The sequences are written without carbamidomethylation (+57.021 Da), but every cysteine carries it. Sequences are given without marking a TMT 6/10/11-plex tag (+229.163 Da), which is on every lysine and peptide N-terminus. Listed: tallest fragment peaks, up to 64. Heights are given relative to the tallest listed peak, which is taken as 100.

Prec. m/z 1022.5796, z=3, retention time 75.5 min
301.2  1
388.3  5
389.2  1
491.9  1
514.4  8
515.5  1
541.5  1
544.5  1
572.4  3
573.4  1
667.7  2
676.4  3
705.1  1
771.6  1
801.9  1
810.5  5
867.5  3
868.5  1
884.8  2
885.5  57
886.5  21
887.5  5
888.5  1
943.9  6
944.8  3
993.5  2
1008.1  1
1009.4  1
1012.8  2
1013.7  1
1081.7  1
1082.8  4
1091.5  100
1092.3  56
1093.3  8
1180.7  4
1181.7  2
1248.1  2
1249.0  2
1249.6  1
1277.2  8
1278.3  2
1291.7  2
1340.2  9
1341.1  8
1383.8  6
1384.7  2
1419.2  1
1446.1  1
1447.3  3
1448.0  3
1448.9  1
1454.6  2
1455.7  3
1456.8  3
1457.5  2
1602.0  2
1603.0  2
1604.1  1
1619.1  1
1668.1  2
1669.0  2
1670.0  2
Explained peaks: 514.4 y4; 676.4 y12++; 810.5 y15++ +PIG; 943.9 y18++ +PAV; 1091.5 y21++ +PVV; 1340.2 y26++; 388.3 b2 +AS; 572.4 b4 +PS; 885.5 b7 +PTD; 1180.7 b10 +PVV; 1602.0 y15-NH3; 867.5 b7-H2O; 389.2 b2 M+1; 515.5 y4 M+1; 573.4 b4 M+1; 868.5 b7-H2O M+1; 886.5 b7 M+1; 1181.7 b10 M+1; 1603.0 y15-NH3 M+1
Proposed sequence: ASPSPTDPVVPAVPIGPPPAGFRDILLR
Assignment confidence: high
Alternative assignments: none close
Modified residues: only the fixed ones
Elemental formula: C139[13C]4H230N35[15N]O38
Bonds covered: 7 of 27
Protein match: Pyruvate carboxylase, mitochondrial (PC, P11498)
Residues: 520-547
Measured neutral mass: 3064.717 Da
Order taken from the database: A1-S2, P3-S4, P5-D7, P8-V10, P11-V13, P14-G16, P17-D24, I25-R28

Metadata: The sample material stems from Homo sapiens. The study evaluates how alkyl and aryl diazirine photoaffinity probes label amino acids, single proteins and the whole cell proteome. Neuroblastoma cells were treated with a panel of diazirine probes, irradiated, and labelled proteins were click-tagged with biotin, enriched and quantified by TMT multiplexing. Sample details: strain: SK-N-SH; material: cells; extract: streptavidin enrichment of probe-labelled proteins, tryptic peptides; fraction: fraction 4. Peptides were generated by digestion with trypsin. Fragmentation: CID; instrument: Orbitrap Fusion. Fragment m/z values are accurate only to about 0.5.